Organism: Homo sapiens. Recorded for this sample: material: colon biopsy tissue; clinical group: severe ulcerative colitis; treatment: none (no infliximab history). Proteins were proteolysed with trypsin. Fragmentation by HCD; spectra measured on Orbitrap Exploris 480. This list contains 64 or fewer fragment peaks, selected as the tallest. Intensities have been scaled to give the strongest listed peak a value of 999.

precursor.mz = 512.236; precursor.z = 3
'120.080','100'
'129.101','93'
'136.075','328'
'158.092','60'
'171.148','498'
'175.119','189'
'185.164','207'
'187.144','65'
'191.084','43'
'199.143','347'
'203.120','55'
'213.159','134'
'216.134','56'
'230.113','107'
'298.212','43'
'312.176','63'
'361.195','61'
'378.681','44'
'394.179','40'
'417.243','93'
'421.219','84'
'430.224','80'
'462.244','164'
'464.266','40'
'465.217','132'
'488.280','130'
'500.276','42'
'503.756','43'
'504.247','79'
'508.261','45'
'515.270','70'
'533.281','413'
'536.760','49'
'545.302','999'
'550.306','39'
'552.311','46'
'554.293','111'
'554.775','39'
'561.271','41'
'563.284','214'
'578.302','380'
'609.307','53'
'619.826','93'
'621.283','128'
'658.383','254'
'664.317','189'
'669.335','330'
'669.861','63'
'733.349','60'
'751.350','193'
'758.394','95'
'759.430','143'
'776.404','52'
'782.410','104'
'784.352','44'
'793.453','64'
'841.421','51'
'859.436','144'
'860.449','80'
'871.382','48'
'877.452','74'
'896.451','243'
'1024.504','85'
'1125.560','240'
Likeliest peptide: SKEEFYSMATWR
How sure: 99%
Runners-up: none
Intensity explained: 24%; Observed mass: 1533.686 Da; Order not fixed by the main ion series: S1-K2, E3-F5
Annotated peaks: 175.119 y1; 361.195 y2; 462.244 y3; 533.281 y4; 664.317 y5; 751.350 y6; 216.134 b2; 621.283 b5; 784.352 b6; 871.382 b7; 158.092 y1-NH3; 515.270 y4-H2O; 733.349 y6-H2O; 120.080 imm F; 136.075 imm Y
Another precursor seems to contribute: NAAHALPTTLGALER, 3+, precursor 512.28. Ions: 394.179 b4; 417.243 y3; 465.217 b5; 488.280 y4; 545.302 y5; 578.302 b6; 658.383 y6; 759.430 y7; 776.404 b8; 877.452 b9